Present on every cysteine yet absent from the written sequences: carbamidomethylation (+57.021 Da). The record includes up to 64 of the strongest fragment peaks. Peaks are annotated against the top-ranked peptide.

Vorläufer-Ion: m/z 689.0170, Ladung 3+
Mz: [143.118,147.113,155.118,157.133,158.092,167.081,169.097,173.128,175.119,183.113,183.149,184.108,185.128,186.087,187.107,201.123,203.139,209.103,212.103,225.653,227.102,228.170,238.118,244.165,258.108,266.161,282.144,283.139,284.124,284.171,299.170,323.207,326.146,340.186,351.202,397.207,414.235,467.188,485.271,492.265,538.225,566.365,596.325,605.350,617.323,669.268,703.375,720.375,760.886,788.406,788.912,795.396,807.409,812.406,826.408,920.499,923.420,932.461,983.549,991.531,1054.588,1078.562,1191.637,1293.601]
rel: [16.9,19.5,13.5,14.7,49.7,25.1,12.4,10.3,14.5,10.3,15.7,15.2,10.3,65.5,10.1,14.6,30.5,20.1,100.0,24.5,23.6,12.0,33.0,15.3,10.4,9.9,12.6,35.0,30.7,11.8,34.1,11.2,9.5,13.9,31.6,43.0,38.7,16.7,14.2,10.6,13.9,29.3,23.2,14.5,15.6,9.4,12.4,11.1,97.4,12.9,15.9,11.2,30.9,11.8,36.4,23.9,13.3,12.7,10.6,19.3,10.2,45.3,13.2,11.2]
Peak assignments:
203.139  y2+ +AL
228.170  b2+ +KV
414.235  b4+ +AD
485.271  b5+ +A
983.549  b10+
1054.588  b11+ +A
1191.637  b12+ +H
596.325  b12++
703.375  b14++ +VD
760.886  b15++ +D
826.408  b16++ +M
185.128  y2-H2O+
299.170  y3-H2O+
397.207  b4-NH3+
258.108  ADA internal
283.139  PNA internal
467.188  HVDD internal
First choice: KVADALTNAVAHVDDMPNAL, almost certain, 99%
Chemical formula: C88H145N25O30S; Monoisotopic mass: 2064.0310 Da; Mass error: -0.9 ppm; Matched intensity: 32%; Organism: Homo sapiens; Peptide ends: one end was not made by the enzyme

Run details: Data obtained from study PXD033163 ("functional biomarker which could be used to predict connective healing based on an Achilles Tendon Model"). The sample was taken from Homo sapiens. Sample details: material: Achilles tendon biopsy; clinical group: acute Achilles tendon rupture; method: C18 nanoLC, Q Exactive HF, data-dependent HCD. Digest: trypsin. Peptide fragmentation: HCD.